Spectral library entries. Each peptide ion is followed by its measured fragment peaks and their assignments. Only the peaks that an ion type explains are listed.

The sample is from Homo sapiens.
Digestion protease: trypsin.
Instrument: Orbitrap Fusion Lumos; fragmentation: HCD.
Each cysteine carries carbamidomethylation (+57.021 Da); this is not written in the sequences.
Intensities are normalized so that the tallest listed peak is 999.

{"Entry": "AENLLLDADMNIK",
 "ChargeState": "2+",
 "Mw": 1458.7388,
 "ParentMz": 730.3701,
 "mz_values": [315.132, 694.872, 919.456, 806.375, 201.087, 1032.541, 691.351, 129.102, 505.287, 374.242, 428.219, 400.221, 130.087, 260.200, 541.303, 147.114],
 "intensity_values": [999, 913, 821, 562, 503, 449, 310, 280, 253, 232, 217, 186, 182, 166, 163, 153],
 "label": ["b3", "y12(2+)", "y8", "y7", "b2", "y9", "y6", "y1-H2O", "y4", "y3", "b4", "a4", "y1-NH3", "y2", "b5", "y1"]}
Estimated confidence: highly likely

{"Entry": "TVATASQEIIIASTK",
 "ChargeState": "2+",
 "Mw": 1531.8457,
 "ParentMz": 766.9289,
 "mz_values": [173.129, 201.124, 244.168, 157.135, 129.103, 519.312, 1089.616, 406.230, 272.161, 147.113, 335.192, 1333.740, 632.400, 1332.744, 173.092, 185.130, 355.198, 745.475, 426.236, 874.537, 658.363, 345.140, 171.113, 254.150, 130.086, 155.082],
 "intensity_values": [999, 578, 401, 367, 290, 288, 242, 230, 229, 216, 177, 175, 136, 127, 124, 121, 120, 119, 112, 90, 83, 78, 73, 73, 68, 62],
 "label": ["a2", "b2", "a3", "internal IA-CO", "y1-H2O", "y5", "y10", "y4", "b3", "y1", "y3", "y13 M+1", "y6", "y13", "internal AT", "internal IA", "b4-H2O", "y7", "b5-H2O", "y8", "y13-NH3(2+)", "internal SQE", "internal VA", "b3-H2O", "y1-NH3", "internal AT-H2O"]}
Estimated confidence: almost certain

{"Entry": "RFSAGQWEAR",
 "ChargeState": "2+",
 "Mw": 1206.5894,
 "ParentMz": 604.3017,
 "mz_values": [595.794, 246.158, 962.455, 175.120, 1051.504, 647.331, 934.460, 904.434, 159.093, 833.406, 157.110, 229.131, 158.094, 945.429, 817.398, 1033.490, 595.301, 805.417, 112.088, 630.305, 746.365, 1005.497, 519.273, 619.335, 816.382, 287.153, 462.249, 561.284, 316.132, 120.082, 544.254, 391.208, 304.180, 276.183, 417.213, 434.252, 375.203],
 "intensity_values": [999, 933, 519, 433, 317, 300, 260, 255, 216, 172, 156, 144, 141, 126, 118, 116, 107, 107, 86, 82, 78, 77, 60, 55, 54, 53, 41, 37, 36, 35, 31, 30, 29, 27, 26, 25, 25],
 "label": ["precursor-NH3(2+)", "y2", "b8", "y1", "y9", "b6", "a8", "y8", "imm(W)", "b7", "y1-H2O", "y2-NH3", "y1-NH3", "b8-NH3", "y7", "b9", "precursor-H2O(2+)", "a7", "imm(R-NH3)", "b6-NH3", "y6", "a9", "b5", "a6", "b7-NH3", "b2-NH3", "b4", "y4", "internal WE", "imm(F)", "y4-NH3", "b3", "b2", "a2", "b7(2+)", "a4", "y3"]}
Estimated confidence: almost certain

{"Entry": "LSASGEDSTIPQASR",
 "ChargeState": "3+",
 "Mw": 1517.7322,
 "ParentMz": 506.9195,
 "mz_values": [558.303, 279.655, 333.190, 461.250, 226.120, 175.120, 389.132, 201.125, 830.355, 271.142, 671.388, 541.278, 173.130, 660.286, 444.225, 159.078, 198.124, 274.104, 183.114, 254.152, 297.158, 187.073, 302.101, 262.152, 359.195],
 "intensity_values": [999, 295, 131, 124, 83, 80, 66, 53, 48, 46, 44, 44, 44, 41, 40, 29, 27, 27, 26, 25, 25, 24, 20, 18, 18],
 "label": ["y5", "y5(2+)", "y3", "y4", "internal PQ", "y1", "internal SGED", "b2", "b9-H2O", "y5-NH3(2+)", "y6", "y5-NH3", "a2", "b7", "y4-NH3", "internal SA", "internal PQ-CO", "internal SGE", "b2-H2O", "b3-H2O", "internal PQA", "internal GE", "internal GED", "y2", "b4"]}
Estimated confidence: almost certain

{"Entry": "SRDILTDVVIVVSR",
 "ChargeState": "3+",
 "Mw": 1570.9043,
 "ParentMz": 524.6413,
 "mz_values": [801.415, 573.375, 460.291, 900.483, 361.221, 672.445, 999.551, 585.338, 175.120, 472.254, 262.153, 245.126, 971.560, 401.211, 344.195, 771.514, 886.546, 359.167, 312.231, 392.205],
 "intensity_values": [999, 789, 659, 427, 304, 300, 222, 130, 112, 111, 86, 83, 72, 60, 49, 41, 37, 36, 34, 32],
 "label": ["b7", "y5", "y4", "b8", "y3", "y6", "b9", "b5", "y1", "b4", "y2", "y2-NH3", "a9", "b7(2+)", "y3-NH3", "y7", "y8", "b3", "internal VVI", "b7-H2O(2+)"]}
Estimated confidence: almost certain